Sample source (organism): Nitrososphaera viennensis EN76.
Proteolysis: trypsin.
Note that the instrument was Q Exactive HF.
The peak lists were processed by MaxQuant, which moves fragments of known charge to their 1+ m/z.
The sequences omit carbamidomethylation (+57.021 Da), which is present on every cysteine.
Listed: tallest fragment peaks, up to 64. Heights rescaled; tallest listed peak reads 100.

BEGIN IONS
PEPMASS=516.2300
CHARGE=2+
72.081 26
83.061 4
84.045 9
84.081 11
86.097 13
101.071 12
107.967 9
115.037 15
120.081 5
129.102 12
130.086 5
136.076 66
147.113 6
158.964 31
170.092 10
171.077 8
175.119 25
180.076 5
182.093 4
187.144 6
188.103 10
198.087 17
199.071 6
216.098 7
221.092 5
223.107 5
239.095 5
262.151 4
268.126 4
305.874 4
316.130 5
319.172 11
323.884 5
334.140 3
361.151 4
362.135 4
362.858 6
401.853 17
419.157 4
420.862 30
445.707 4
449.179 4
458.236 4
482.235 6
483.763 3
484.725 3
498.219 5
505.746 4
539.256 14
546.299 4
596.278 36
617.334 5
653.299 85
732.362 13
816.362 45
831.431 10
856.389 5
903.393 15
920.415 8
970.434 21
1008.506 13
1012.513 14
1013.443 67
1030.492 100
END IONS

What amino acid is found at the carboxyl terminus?
Arginine, written R.

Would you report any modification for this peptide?
Negative.

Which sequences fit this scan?
QSYGGGYGSR
Probability correct: 99%

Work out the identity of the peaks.
ion	m/z
imm(Q-NH3)	84.045
a1	101.071
imm(Y)	136.076
y1	175.119
a2	188.103
b2-H2O	198.087
b2-NH3	199.071
b2	216.098
y2	262.151
y3	319.172
b3-H2O	361.151
b3-NH3	362.135
b4-NH3	419.157
y4	482.235
y5	539.256
y6	596.278
y7	653.299
y8	816.362
y9	903.393

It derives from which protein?
DEAD-box ATP-dependent RNA helicase (NVIE_022610, A0A060HM29), residues 393 to 402.

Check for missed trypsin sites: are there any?
Missed sites: 0.

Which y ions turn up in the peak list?
y1, y2, y3, y4, y5, y6, y7, y8 and y9.